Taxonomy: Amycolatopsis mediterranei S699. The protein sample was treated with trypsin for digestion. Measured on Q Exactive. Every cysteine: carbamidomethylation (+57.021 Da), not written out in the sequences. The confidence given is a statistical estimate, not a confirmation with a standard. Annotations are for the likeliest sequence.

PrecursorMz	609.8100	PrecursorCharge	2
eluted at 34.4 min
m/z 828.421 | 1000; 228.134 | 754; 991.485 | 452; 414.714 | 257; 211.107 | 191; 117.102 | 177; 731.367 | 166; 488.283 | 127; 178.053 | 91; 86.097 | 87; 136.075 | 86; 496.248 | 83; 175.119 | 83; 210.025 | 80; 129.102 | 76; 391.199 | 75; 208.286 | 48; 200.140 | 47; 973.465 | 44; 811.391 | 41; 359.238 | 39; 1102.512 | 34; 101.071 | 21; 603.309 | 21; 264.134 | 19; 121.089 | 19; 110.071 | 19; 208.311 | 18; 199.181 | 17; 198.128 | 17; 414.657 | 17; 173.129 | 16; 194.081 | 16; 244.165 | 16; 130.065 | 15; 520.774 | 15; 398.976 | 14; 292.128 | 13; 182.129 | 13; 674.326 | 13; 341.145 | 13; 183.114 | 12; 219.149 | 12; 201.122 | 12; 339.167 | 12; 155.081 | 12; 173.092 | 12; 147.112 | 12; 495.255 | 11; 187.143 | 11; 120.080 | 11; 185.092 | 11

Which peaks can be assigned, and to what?
- y8, 828.421
- b2, 228.134
- y9, 991.485
- y8²⁺, 414.714
- b2-NH3, 211.107
- y7, 731.367
- y4, 488.283
- imm. L/I, 86.097
- imm. Y, 136.075
- y9²⁺, 496.248
- y1, 175.119
- b3, 391.199
- a2, 200.140
- y9-H2O, 973.465
- y8-NH3, 811.391
- y3, 359.238
- y10-NH3, 1102.512
- imm. Q, 101.071
- y5, 603.309
- internal QY-CO, 264.134
- internal QY, 292.128
- internal PGAD, 341.145
- internal PG, 155.081

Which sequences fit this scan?
VQYPGADEALR
Probability: 99%
Other contenders: none in contention

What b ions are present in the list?
b2 and b3.

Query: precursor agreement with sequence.
Theoretical m/z = 609.8093, thus error = +1.1 ppm.